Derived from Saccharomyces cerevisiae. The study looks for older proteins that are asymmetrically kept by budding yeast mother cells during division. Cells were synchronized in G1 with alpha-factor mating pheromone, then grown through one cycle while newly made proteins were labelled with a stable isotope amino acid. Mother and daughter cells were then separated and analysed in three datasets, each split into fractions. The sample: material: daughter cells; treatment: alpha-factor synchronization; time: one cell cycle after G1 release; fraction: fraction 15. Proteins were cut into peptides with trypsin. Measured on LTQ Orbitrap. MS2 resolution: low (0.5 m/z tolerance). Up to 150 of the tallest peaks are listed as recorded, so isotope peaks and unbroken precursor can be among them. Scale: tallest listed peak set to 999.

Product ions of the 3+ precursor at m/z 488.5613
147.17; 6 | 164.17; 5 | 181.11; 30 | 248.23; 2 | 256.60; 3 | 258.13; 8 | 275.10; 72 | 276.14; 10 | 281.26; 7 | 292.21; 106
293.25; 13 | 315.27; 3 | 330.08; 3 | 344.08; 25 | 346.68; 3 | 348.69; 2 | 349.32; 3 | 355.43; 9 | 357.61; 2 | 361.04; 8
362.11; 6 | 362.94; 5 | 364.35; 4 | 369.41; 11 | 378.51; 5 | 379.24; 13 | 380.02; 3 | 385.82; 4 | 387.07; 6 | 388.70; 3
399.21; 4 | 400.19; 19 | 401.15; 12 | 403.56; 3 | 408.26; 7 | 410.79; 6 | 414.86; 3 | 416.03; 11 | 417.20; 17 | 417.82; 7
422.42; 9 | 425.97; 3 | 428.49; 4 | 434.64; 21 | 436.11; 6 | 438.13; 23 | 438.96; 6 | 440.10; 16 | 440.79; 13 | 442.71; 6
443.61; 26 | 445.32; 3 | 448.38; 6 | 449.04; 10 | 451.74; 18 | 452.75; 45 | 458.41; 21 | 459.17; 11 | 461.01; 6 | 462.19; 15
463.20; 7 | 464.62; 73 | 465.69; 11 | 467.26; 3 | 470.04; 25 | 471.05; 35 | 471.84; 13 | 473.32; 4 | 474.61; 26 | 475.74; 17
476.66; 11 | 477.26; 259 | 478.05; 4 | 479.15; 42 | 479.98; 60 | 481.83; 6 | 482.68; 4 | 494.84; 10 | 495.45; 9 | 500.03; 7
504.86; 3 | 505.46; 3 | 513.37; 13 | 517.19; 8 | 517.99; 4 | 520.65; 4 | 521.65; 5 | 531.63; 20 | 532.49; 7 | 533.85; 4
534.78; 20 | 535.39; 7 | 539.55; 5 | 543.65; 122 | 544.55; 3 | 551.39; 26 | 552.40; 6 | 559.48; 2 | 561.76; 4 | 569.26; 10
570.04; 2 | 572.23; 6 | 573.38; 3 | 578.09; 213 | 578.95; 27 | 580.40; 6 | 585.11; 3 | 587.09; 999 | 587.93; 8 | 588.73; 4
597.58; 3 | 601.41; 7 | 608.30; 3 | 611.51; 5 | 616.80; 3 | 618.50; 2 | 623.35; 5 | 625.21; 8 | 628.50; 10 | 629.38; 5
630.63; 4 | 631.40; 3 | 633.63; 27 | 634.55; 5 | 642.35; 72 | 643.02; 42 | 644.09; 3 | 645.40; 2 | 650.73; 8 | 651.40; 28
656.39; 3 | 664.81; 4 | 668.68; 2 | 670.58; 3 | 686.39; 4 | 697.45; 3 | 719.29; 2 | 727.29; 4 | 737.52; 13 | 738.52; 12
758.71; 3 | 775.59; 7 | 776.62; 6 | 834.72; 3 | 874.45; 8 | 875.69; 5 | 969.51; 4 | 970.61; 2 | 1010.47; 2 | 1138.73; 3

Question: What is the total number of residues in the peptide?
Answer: A total of 12 residues.

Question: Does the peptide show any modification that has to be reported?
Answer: No, there is none to report.

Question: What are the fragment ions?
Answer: 551.39 y(5); 438.13 y(7)^2+; 543.65 y(9)^2+; 587.09 y(10)^2+; 292.21 b(2); 578.09 y(10)-H2O^2+; 458.41 b(4)-H2O; 552.40 y(5) isotope

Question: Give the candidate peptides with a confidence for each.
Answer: YQSPNHWEFAGK
P(correct): 99%

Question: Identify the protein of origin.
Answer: tRNA (guanine-N(7)-)-methyltransferase non-catalytic subunit TRM82 (TRM82, Q03774), residues 32 to 43.

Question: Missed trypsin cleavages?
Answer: None present.